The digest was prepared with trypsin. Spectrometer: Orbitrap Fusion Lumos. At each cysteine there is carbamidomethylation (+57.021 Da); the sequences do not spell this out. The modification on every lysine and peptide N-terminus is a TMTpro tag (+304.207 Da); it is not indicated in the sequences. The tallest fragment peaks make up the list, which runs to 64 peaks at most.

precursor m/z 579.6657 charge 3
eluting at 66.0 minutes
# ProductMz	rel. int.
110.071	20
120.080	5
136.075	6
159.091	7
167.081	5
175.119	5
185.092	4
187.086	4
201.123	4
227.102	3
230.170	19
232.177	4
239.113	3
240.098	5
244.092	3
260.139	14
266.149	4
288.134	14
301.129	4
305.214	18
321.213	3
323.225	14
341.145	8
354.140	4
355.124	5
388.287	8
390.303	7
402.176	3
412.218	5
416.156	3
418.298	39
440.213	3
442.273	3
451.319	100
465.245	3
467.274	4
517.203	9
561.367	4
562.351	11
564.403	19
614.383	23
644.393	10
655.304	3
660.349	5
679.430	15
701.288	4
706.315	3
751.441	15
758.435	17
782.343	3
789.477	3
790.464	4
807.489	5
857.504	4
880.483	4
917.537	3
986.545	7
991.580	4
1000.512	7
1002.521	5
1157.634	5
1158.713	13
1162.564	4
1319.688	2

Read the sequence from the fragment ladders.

A precursor at m/z 579.6657 with charge 3+ means a neutral mass of 1735.975 Da.

y series, read from the C-terminus, beginning at water plus a proton (19.018):
y1 451.319: +432.301 = K(+304.21)
y2 614.383: +163.064 = Y
y3 751.441: +137.058 = H
y4 880.483: +129.042 = E
y ion 1319.688: +439.205 = an unread stretch
End of the y ladder to MH+: 417.29 = L/I with the terminal +304.21

Starting from a proton (1.007), the b series reads from the N-terminus:
b1 418.298: +417.291 = L/I with the terminal +304.21
b3 644.393: +226.095 = a gap consistent with E + P
b4 758.435: +114.042 = N
b5 857.504: +99.069 = V
b6 986.545: +129.041 = E
MH+ minus water minus the last b ion: 732.43 = an unread stretch

The steps fix L[226.095]NVEHYK, where a mass stands for residues that they leave open. Leu and Ile weigh the same, so both are written L.

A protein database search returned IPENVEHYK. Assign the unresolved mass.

- PE: calculated 226.095, observed 226.095
Its calculated mass is 1735.975 Da, and the precursor gives 1735.975.

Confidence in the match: 0.99
Peak assignments: 451.319 (y1) | 418.298 (b1) | 614.383 (y2) | 110.071 (imm(H)) | 305.214 (cleaved tag) | 758.435 (b4) | 751.441 (y3) | 644.393 (b3) | 341.145 (internal PEN) | 390.303 (a1) | 986.545 (b6) | 136.075 (imm(Y)) | 660.349 (y8(2+)) | 880.483 (y4) | 857.504 (b5) | 301.129 (internal HY) | 244.092 (internal EN) | 227.102 (internal PE) | 440.213 (internal PENV) | 706.315 (internal PENVEH) | 1319.688 (y8)